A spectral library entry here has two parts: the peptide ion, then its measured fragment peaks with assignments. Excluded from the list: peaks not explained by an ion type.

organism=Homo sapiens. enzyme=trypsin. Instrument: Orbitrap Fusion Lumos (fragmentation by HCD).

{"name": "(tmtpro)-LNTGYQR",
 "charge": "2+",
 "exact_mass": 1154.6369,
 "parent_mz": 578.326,
 "peaks": [[690.410, 1.00, "b4"], [175.119, 0.97, "y1"], [853.474, 0.65, "b5"], [136.076, 0.64, "immonium Y"], [418.299, 0.47, "b1"], [738.352, 0.41, "y6"], [532.342, 0.33, "b2"], [825.479, 0.32, "a5"], [624.310, 0.31, "y5"], [286.151, 0.30, "y2-NH3"], [305.214, 0.28, "tag ion"], [721.326, 0.25, "y6-NH3"], [569.813, 0.24, "prec-NH3 2+"], [633.389, 0.19, "b3"], [569.322, 0.18, "prec-H2O 2+"], [981.525, 0.17, "b6"], [390.304, 0.16, "a1"], [523.262, 0.16, "y4"], [158.092, 0.15, "y1-NH3"], [303.177, 0.13, "y2"], [449.214, 0.09, "y3-NH3"], [672.401, 0.08, "b4-H2O"], [673.383, 0.07, "b4-NH3"], [607.282, 0.07, "y5-NH3"], [506.236, 0.06, "y4-NH3"]]}
Confidence: very strong

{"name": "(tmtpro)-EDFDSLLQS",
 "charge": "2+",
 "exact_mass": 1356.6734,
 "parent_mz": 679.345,
 "peaks": [[898.411, 1.00, "b5"], [880.400, 0.66, "b5-H2O"], [1011.494, 0.55, "b6"], [811.379, 0.49, "b4"], [216.098, 0.40, "y2-H2O"], [217.082, 0.32, "y2-NH3"], [993.484, 0.30, "b6-H2O"], [549.284, 0.29, "b2"], [983.499, 0.26, "a6"], [696.352, 0.17, "b3"], [234.108, 0.16, "y2"], [1124.578, 0.14, "b7"], [120.081, 0.10, "immonium F"], [434.257, 0.08, "b1"], [870.416, 0.08, "a5"], [1096.586, 0.04, "a7"], [330.166, 0.04, "y3-NH3"], [305.214, 0.04, "tag ion"], [329.182, 0.03, "y3-H2O"]]}
Confidence: very strong

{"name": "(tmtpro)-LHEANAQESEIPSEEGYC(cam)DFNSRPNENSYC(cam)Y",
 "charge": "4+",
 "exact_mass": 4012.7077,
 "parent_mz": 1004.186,
 "peaks": [[707.351, 1.00, "b10 2+"], [698.345, 0.75, "b10-H2O 2+"], [342.112, 0.65, "y2"], [599.313, 0.60, "b8 2+"], [136.076, 0.49, "immonium Y"], [534.792, 0.45, "b7 2+"], [1526.779, 0.41, "b11"], [633.824, 0.38, "b9-H2O 2+"], [324.101, 0.33, "y2-H2O"], [763.892, 0.32, "b11 2+"], [1413.693, 0.31, "b10"], [470.762, 0.31, "b6 2+"], [642.829, 0.31, "b9 2+"], [940.518, 0.24, "b6"], [435.244, 0.24, "b5 2+"], [869.481, 0.16, "b5"], [684.401, 0.14, "b3"], [443.177, 0.14, "int(PSEE)"], [1068.576, 0.12, "b7"], [755.438, 0.12, "b4"], [418.299, 0.12, "b1"], [1289.521, 0.11, "y10"], [296.124, 0.10, "int(PSE-H2O)"], [1197.617, 0.10, "b8"], [590.802, 0.09, "b8-NH3 2+"], [555.358, 0.09, "b2"], [314.134, 0.09, "int(PSE)"], [1046.388, 0.09, "y8"], [500.199, 0.09, "int(PSEEG)"], [182.081, 0.09, "y1"], [1404.568, 0.09, "y11 13C"], [1403.564, 0.08, "y11"], [378.223, 0.08, "b4 2+"], [1666.661, 0.08, "y13 13C"], [342.704, 0.07, "b3 2+"], [1202.490, 0.07, "y9"], [526.280, 0.06, "b7-NH3 2+"], [185.092, 0.06, "int(PS)"], [1498.785, 0.05, "a11"], [1013.988, 0.05, "b16 2+ 13C"], [1395.684, 0.05, "b10-H2O"], [1825.686, 0.05, "y14"], [1665.659, 0.05, "y13"], [755.385, 0.05, "b11-NH3 2+"], [505.175, 0.05, "y3"], [217.082, 0.05, "int(ES)"], [590.307, 0.05, "b8-H2O 2+"], [663.262, 0.05, "int(PSEEGY)"], [276.064, 0.05, "int(C(cam)D)"], [167.081, 0.05, "int(PS-H2O)"], [1550.632, 0.04, "y12"], [341.146, 0.04, "int(PNE)"], [754.888, 0.04, "b11-H2O 2+"], [346.124, 0.04, "int(ESE)"], [258.108, 0.04, "int(QE)"], [212.103, 0.04, "int(PN)"], [542.220, 0.04, "int(PNENS)"], [1013.489, 0.04, "b16 2+"], [120.081, 0.03, "immonium F"], [328.114, 0.03, "int(ESE-H2O)"]]}
Confidence: very strong

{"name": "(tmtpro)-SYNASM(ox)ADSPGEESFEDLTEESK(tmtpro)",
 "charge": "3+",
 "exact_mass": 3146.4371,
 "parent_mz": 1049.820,
 "peaks": [[1247.553, 1.00, "b9"], [897.485, 0.83, "y5"], [538.352, 0.75, "y2"], [1160.520, 0.68, "b8"], [451.321, 0.62, "y1"], [796.437, 0.56, "y4"], [667.395, 0.55, "y3"], [740.390, 0.43, "b4"]]}
Confidence: strong

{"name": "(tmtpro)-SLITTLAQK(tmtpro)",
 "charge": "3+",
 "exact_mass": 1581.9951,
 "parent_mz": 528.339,
 "peaks": [[505.331, 1.00, "b2"], [451.320, 0.95, "y1"], [650.416, 0.78, "y3"], [802.499, 0.74, "b5-H2O"], [579.379, 0.71, "y2"], [618.415, 0.70, "b3"], [820.510, 0.49, "b5"], [701.452, 0.46, "b4-H2O"], [719.462, 0.35, "b4"], [562.352, 0.34, "y2-NH3"], [392.247, 0.15, "b1"], [281.680, 0.14, "y2-NH3 2+"], [187.144, 0.11, "int(IT-CO)"], [185.092, 0.10, "int(TT-H2O)"], [763.500, 0.10, "y4"], [305.214, 0.09, "tag ion"], [561.368, 0.08, "y2-H2O"], [633.390, 0.08, "y3-NH3"], [590.420, 0.07, "a3"], [933.594, 0.07, "b6"], [915.583, 0.06, "b6-H2O"], [215.139, 0.05, "int(IT)"], [200.103, 0.05, "int(AQ)"], [487.320, 0.05, "b2-H2O"], [290.193, 0.04, "y2 2+"], [1004.631, 0.04, "b7"], [477.336, 0.04, "a2"], [792.515, 0.04, "a5"], [197.128, 0.04, "int(IT-H2O)"], [864.547, 0.03, "y5"], [226.163, 0.03, "y1 2+"], [157.133, 0.03, "int(LA-CO)"], [185.128, 0.03, "int(LA)"], [325.711, 0.02, "y3 2+"], [317.199, 0.02, "y3-NH3 2+"], [905.598, 0.02, "a6"], [203.102, 0.02, "int(TT)"], [175.107, 0.02, "int(TT-CO)"], [746.474, 0.01, "y4-NH3"], [632.405, 0.01, "y3-H2O"], [691.467, 0.01, "a4"], [286.176, 0.01, "int(TLA)"], [965.596, 0.01, "y6"]]}
Confidence: very strong